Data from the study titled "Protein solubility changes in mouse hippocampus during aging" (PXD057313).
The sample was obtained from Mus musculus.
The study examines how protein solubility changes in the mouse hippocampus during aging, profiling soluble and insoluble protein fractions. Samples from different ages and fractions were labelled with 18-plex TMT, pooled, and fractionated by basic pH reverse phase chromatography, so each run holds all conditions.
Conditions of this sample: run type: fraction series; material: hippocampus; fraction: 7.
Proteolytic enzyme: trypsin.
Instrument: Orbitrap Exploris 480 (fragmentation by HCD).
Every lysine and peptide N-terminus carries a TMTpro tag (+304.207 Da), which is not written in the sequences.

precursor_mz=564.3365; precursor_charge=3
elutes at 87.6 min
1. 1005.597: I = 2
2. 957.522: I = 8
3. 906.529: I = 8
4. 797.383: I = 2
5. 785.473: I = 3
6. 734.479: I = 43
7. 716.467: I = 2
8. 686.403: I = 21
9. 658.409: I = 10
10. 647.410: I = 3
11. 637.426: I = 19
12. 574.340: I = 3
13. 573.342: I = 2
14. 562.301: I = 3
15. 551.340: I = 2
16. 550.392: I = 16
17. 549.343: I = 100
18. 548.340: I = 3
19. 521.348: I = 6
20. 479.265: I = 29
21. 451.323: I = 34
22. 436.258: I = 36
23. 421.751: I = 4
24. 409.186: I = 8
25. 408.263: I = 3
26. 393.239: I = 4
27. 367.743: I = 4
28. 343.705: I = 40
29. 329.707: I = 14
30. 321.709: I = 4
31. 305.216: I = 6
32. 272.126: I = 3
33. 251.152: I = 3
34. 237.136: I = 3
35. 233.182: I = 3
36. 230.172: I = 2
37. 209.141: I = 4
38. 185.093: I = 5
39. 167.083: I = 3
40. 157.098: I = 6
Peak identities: 451.323 -> y1 +K, 550.392 -> y2 +V, 637.426 -> y3 +S, 734.479 -> y4 +P, 367.743 -> y4^2, 906.529 -> y6 +GD, 1005.597 -> y7 +V, 436.258 -> b1 +M, 549.343 -> b2 +L, 686.403 -> b3 +H, 343.705 -> b3^2, 785.473 -> b4 +V, 393.239 -> b4^2, 421.751 -> b5^2 +G, 957.522 -> b6 +D, 479.265 -> b6^2, 716.467 -> y4-H2O, 562.301 -> b8-H2O^2, 408.263 -> a1, 521.348 -> a2, 658.409 -> a3, 157.098 -> internal-VG, 167.083 -> internal-PS-H2O, 185.093 -> internal-PS, 209.141 -> internal-HV-CO, 237.136 -> internal-HV, 251.152 -> internal-LH, 272.126 -> internal-VGD, 409.186 -> internal-HVGD, 305.216 -> intact tag
Best candidate: MLHVGDPSVK - 0.99
PTMs: only the fixed ones | Calculated mass: 1689.9733 Da | Mass error: +8.5 ppm | Bonds covered: 9 of 9 | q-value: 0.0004 | Protein match: Plakophilin-2 (Pkp2, Q9CQ73) | Measured neutral mass: 1689.988 Da | Order taken from the database: none